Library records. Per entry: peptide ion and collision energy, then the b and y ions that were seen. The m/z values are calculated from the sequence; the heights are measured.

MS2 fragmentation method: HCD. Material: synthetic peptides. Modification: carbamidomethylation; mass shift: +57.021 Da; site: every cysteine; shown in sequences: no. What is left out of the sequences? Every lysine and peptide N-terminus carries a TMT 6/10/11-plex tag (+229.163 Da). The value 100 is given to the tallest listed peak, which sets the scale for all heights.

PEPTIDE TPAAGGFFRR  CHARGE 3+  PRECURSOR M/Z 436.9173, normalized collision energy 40
175.12: 66 (y1);
239.65: 3 (y3 2+);
313.18: 1 (y4 2+);
331.22: 100 (y2);
341.69: 4 (y5 2+);
370.20: 6 (y6 2+);
405.72: 7 (y7 2+);
428.27: 2 (b2);
441.24: 8 (y8 2+);
478.29: 3 (y3);
489.77: 39 (y9 2+);
499.31: 56 (b3);
567.82: 1 (b9 2+);
570.34: 5 (b4);
625.36: 1 (y4);
627.37: 4 (b5);
682.38: 2 (y5);
684.39: 7 (b6);
739.40: 5 (y6);
810.44: 5 (y7);
831.46: 1 (b7);
881.47: 5 (y8);
978.52: 3 (y9)

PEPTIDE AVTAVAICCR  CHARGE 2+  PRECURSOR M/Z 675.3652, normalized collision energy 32
175.12: 42 (y1);
301.21: 58 (b1);
335.15: 8 (y2);
400.28: 43 (b2);
495.18: 9 (y3);
501.32: 27 (b3);
572.36: 45 (b4);
608.26: 10 (y4);
671.43: 67 (b5);
679.30: 29 (y5);
742.47: 99 (b6);
778.37: 25 (y6);
849.41: 40 (y7);
855.55: 41 (b7);
950.45: 100 (y8);
1015.58: 13 (b8);
1049.52: 73 (y9)

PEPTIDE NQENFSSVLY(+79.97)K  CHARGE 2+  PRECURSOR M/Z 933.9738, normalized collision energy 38
344.21: 78 (b1);
376.28: 100 (y1);
472.27: 20 (b2);
601.31: 24 (b3);
619.31: 22 (y2);
698.34: 3 (y9 2+);
715.36: 24 (b4);
732.39: 18 (y3);
831.46: 8 (y4);
862.43: 15 (b5);
918.49: 12 (y5);
949.46: 13 (b6);
1005.52: 11 (y6);
1036.49: 13 (b7);
1135.56: 13 (b8);
1152.59: 5 (y7);
1248.64: 8 (b9);
1266.63: 3 (y8)

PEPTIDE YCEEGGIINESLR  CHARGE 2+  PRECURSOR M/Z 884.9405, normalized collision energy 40
175.12: 87 (y1);
288.20: 15 (y2);
375.24: 46 (y3);
393.23: 42 (b1);
504.28: 11 (y4);
553.26: 29 (b2);
618.32: 8 (y5);
682.31: 28 (b3);
731.40: 9 (y6);
811.35: 21 (b4);
844.49: 3 (y7);
868.37: 21 (b5);
901.51: 6 (y8);
925.39: 100 (b6);
958.53: 28 (y9);
1038.48: 39 (b7);
1087.57: 12 (y10);
1151.56: 7 (b8);
1216.62: 7 (y11);
1265.60: 5 (b9);
1376.65: 10 (y12);
1394.65: 1 (b10);
1594.76: 6 (b12)

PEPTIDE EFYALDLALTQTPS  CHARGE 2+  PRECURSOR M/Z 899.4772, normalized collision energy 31
203.10: 100 (y2);
304.15: 30 (y3);
359.21: 5 (b1);
506.28: 6 (b2);
533.26: 1 (y5);
669.34: 13 (b3);
740.38: 32 (b4);
853.47: 21 (b5);
968.49: 91 (b6);
1081.58: 39 (b7);
1152.61: 72 (b8);
1265.70: 30 (b9);
1366.75: 11 (b10);
1494.80: 4 (b11)

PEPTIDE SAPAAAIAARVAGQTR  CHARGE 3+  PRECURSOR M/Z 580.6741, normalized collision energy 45
175.12: 100 (y1);
276.17: 6 (y2);
317.20: 36 (b1);
388.24: 56 (b2);
394.23: 4 (y7 2+);
404.23: 3 (y3);
429.75: 4 (y8 2+);
461.25: 10 (y4);
465.27: 5 (y9 2+);
485.29: 4 (b3);
521.81: 3 (y10 2+);
532.28: 25 (y5);
555.34: 14 (b10 2+);
556.33: 63 (b4);
557.33: 20 (y11 2+);
592.85: 4 (y12 2+);
604.87: 3 (b11 2+);
627.37: 87 (b5);
628.37: 28 (y13 2+);
631.35: 27 (y6);
640.39: 4 (b12 2+);
668.90: 8 (b13 2+);
676.89: 29 (y14 2+);
698.40: 78 (b6);
712.41: 9 (y15 2+);
732.93: 4 (b14 2+);
783.45: 6 (b15 2+);
811.49: 8 (b7);
882.52: 6 (b8)

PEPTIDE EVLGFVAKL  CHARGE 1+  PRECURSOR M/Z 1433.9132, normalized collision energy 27
458.28: 10 (b2);
489.36: 22 (y2);
560.40: 35 (y3);
659.47: 21 (y4);
775.46: 33 (b5);
806.53: 13 (y5);
863.56: 32 (y6);
874.52: 51 (b6);
945.56: 36 (b7);
976.64: 22 (y7);
1075.71: 13 (y8);
1302.82: 100 (b8)

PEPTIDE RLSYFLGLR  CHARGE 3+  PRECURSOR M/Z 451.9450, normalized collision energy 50
175.12: 100 (y1);
193.64: 30 (b1 2+);
250.18: 6 (b2 2+);
288.20: 5 (y2);
293.70: 17 (b3 2+);
345.22: 31 (y3);
375.23: 10 (b4 2+);
386.27: 10 (b1);
448.76: 5 (b5 2+);
458.31: 28 (y4);
499.36: 3 (b2);
586.39: 9 (b3);
605.38: 12 (y5);
749.45: 11 (b4);
768.44: 4 (y6);
855.47: 4 (y7);
896.52: 3 (b5);
968.56: 2 (y8)